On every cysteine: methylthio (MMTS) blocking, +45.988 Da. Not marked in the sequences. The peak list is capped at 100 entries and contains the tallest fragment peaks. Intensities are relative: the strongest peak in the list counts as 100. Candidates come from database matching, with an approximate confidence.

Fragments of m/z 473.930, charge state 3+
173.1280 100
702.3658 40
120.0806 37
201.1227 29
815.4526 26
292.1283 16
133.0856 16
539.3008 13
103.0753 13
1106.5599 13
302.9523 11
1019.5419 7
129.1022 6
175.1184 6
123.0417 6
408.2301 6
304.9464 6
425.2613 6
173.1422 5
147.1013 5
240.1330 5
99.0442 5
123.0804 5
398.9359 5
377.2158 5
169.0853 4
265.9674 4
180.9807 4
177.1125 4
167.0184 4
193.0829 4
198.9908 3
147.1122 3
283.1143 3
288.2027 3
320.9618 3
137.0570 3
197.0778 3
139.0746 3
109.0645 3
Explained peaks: 175.1184 y(1); 288.2027 y(2); 425.2613 y(3); 539.3008 y(4); 702.3658 y(5); 815.4526 y(6); 408.2301 y(6)^2; 1019.5419 y(8); 1106.5599 y(9); 201.1227 b(2); 173.1280 a(2); 292.1283 int(SGF); 120.0806 Imm-F
Potential peptides:
  SLLSGFIYNHLR | very strong
Modifications: none
Formula: C66H102N18O17
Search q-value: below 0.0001
Protein: Alcohol O-acetyltransferase 1 (ATF1, P40353)
Position in protein: 256-267
Measured neutral mass: 1418.768 Da
Order taken from the database: S1-L2, G5-F6

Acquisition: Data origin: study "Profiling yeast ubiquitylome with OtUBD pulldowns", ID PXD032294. Sample species: Saccharomyces cerevisiae. Sample conditions: material: whole cell lysate, affinity pulldown eluate; medium: YPD; time: mid-exponential phase. Proteolytic enzyme: trypsin. Measured on Q Exactive.